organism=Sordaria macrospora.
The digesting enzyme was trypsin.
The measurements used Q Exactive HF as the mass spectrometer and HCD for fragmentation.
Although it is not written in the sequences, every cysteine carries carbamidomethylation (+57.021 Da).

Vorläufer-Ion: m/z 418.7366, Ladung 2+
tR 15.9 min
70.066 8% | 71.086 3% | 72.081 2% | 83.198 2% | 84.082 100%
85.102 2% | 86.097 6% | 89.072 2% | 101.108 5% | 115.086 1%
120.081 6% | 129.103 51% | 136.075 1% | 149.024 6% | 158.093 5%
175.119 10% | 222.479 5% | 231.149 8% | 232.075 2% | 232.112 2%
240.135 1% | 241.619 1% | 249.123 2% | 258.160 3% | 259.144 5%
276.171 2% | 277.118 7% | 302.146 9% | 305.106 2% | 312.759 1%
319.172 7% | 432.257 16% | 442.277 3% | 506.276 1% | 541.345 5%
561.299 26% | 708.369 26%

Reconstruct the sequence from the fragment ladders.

The precursor, m/z 418.7366 with charge state 2+, has neutral mass 835.459 Da.

With water plus a proton (19.018) as the starting point, the y ladder from the C-terminus reads:
y1 175.119: +156.101 = R
y3 319.172: +144.053 = a gap (could be G + S, in either order)
y4 432.257: +113.085 = L/I
y5 561.299: +129.042 = E
y6 708.369: +147.070 = F
Interval from the last y ion to the full peptide (MH+): 128.10 = K

Reading, N- to C-terminus: KFEL[gap 144.053]R (unresolved stretches are given as masses). Any L could be I.

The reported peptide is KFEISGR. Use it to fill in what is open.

Gap 144.053 -> SG (144.053)
Peptide mass: 835.455 Da (calculated).

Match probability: 99%
Ion assignments:
K-NH3 immonium 84.082
y5+ 561.299
y6+ 708.369
y4+ 432.257
y1+ 175.119
y3-NH3+ 302.146
y3+ 319.172
F immonium 120.081
L/I immonium 86.097
a1+ 101.108
y1-NH3+ 158.093
b2-NH3+ 259.144
b2-H2O+ 258.160
b2+ 276.171